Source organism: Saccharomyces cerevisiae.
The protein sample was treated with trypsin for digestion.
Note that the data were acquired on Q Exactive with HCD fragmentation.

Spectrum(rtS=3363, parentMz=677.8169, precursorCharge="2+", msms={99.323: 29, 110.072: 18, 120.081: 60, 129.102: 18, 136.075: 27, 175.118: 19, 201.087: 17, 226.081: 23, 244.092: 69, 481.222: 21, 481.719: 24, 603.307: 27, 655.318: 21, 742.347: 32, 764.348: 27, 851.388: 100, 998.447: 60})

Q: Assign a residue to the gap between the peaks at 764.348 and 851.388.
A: With a residue mass of 87.032, serine (S) matches the gap of 87.040.

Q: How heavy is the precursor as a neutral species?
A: From (m/z − 1.00728) × 2 we get 1353.619 Da.

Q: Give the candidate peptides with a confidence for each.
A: ENIFSMMNNVR (confidence 0.99)

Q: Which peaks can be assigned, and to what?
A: y7 = 851.388 | b2 = 244.092 | imm. F = 120.081 | y8 = 998.447 | y6 = 764.348 | b2-H2O = 226.081 | y1 = 175.118

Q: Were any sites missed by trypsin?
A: No site was missed.

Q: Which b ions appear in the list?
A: b2.

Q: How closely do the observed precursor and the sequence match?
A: The calculated m/z is 677.8157, so the error is +1.7 ppm.